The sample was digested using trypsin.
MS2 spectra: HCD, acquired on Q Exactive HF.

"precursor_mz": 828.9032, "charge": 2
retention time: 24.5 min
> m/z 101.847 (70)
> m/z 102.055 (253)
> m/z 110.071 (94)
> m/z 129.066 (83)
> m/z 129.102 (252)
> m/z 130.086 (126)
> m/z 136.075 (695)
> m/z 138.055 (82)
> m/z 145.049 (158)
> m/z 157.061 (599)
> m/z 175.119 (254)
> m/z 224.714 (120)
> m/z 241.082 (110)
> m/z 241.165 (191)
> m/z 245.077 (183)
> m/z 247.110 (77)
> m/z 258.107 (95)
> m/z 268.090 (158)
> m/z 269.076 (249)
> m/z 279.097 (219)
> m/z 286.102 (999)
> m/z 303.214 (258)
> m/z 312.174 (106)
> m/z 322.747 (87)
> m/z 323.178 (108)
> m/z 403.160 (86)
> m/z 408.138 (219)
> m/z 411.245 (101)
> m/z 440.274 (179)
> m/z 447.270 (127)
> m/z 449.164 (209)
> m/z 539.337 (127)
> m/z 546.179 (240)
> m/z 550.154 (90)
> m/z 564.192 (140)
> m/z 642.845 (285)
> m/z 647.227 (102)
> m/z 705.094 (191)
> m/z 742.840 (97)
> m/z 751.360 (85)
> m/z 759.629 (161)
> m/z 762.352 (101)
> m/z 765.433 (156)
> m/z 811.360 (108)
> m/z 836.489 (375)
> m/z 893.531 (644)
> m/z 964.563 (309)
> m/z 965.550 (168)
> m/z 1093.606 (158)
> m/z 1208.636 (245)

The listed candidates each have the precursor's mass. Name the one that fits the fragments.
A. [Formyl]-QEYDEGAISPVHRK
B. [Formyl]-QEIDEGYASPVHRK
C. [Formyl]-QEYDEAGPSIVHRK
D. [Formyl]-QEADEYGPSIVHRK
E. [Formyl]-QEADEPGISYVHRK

[Formyl]-QEYDEAGPSIVHRK (C). b and y ions matched: 10 for A, 5 for B, 12 for C, 7 for D and 5 for E.

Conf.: 85%
Annotation: 102.055 = imm E, 110.071 = imm H, 129.066 = a1, 129.102 = y1-H2O, 130.086 = y1-NH3, 136.075 = imm Y, 157.061 = b1, 245.077 = internal DE, 258.107 = a2, 268.090 = b2-H2O, 269.076 = b2-NH3, 279.097 = internal YD, 286.102 = b2, 303.214 = y2, 408.138 = internal EYD, 440.274 = y3, 447.270 = y8^2, 449.164 = b3, 539.337 = y4, 546.179 = b4-H2O, 564.192 = b4, 893.531 = y8, 964.563 = y9, 1093.606 = y10, 1208.636 = y11